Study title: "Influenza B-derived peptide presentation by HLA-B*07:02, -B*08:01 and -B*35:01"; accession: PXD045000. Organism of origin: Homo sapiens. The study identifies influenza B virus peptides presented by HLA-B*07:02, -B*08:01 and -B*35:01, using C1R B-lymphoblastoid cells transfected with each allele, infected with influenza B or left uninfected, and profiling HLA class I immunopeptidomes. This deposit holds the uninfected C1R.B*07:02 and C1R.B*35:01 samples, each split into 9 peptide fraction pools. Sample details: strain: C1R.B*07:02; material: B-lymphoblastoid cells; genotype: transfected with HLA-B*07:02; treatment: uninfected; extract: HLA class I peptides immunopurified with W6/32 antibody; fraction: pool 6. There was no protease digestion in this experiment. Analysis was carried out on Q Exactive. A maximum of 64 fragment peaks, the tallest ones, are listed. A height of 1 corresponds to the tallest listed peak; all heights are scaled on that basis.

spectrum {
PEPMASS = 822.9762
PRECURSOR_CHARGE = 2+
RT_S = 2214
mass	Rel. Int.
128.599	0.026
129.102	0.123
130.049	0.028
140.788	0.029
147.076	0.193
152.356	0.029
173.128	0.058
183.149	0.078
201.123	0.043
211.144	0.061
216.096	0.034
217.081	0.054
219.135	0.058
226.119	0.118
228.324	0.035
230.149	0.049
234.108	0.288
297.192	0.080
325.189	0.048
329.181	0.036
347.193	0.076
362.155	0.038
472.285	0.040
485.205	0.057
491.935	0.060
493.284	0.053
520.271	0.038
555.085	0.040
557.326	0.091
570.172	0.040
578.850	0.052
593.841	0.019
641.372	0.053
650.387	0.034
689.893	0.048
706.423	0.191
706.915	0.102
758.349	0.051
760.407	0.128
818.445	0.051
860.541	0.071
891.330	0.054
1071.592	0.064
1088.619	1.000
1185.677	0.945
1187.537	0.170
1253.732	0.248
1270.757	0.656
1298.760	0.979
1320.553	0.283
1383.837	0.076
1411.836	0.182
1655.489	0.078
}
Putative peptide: VTKPIHALNNPIISQ
Assignment confidence: firm, 99%
Modifications: none | Calculated mass: 1643.9359 Da | Share of listed intensity explained: 70% | Cleavages seen: 7 of 14 | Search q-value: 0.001 | Neutral mass: 1643.938 Da
Interpreted peaks: {"y_1-NH3+": 130.049, "y_1+": 147.076, "a_2+": 173.128, "PI-CO internal": 183.149, "b_2+": 201.123, "PI internal": 211.144, "y_2-H2O+": 216.096, "y_2-NH3+": 217.081, "TK internal": 230.149, "y_2+": 234.108, "NPI internal": 325.189, "y_3-H2O+": 329.181, "y_3+": 347.193, "y_5+": 557.326, "b_12-NH3++": 641.372, "b_13++": 706.423, "b_8+": 860.541, "b_10-NH3+": 1071.592, "b_10+": 1088.619, "b_11+": 1185.677, "a_12+": 1270.757, "b_12+": 1298.760, "b_13+": 1411.836}